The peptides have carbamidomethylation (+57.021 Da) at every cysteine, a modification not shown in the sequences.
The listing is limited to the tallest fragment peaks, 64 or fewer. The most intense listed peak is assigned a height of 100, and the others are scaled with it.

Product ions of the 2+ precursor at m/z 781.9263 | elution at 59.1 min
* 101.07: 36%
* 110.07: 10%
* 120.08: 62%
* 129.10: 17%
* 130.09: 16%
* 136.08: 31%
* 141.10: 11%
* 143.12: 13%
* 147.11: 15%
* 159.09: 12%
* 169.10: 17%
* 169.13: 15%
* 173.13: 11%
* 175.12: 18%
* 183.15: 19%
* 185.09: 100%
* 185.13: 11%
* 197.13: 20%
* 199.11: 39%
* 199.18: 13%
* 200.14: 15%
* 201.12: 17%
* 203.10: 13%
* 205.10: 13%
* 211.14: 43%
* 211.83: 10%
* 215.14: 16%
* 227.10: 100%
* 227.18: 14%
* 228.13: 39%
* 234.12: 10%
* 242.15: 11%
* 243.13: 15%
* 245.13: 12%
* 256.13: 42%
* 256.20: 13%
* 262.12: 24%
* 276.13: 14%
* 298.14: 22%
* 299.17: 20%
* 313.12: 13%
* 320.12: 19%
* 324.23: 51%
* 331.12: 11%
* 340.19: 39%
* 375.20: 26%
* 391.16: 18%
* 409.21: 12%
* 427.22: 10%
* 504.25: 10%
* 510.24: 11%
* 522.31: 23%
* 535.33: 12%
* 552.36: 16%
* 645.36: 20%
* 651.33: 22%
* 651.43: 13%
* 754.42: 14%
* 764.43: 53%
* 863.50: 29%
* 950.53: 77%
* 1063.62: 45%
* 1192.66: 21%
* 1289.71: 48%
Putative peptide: TTAPELSVIESIFR - confident
Modifications: none
Chemical formula: C70H115N17O23
Calculated monoisotopic mass: 1561.8352 Da
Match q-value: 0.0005
Taxon: Saccharomyces cerevisiae
Precursor neutral mass: 1561.838 Da
Termini: one end was not made by the enzyme
Residues the ladder does not order: I9-E10, S11-F13
Fragment matches: 175.12: y_1, 522.31: y_4, 764.43: y_6, 863.50: y_7, 950.53: y_8, 1063.62: y_9, 1192.66: y_10, 1289.71: y_11, 645.36: y_11^2, 203.10: b_2, 185.09: b_2-18, 256.13: b_3-18, 298.14: internal-APE, 340.19: internal-PEL, 427.22: internal-PELS, 120.08: Imm-F

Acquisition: Sample from Saccharomyces cerevisiae. Conditions of this sample: material: affinity-purified protein complexes from cell lysate; medium: YPD rich medium; time: grown to OD600 1.0; extract: anti-FLAG or IgG bead affinity purification, on-bead trypsin digest. Proteins were cut into peptides with trypsin. Recorded with HCD fragmentation (instrument: Q Exactive HF).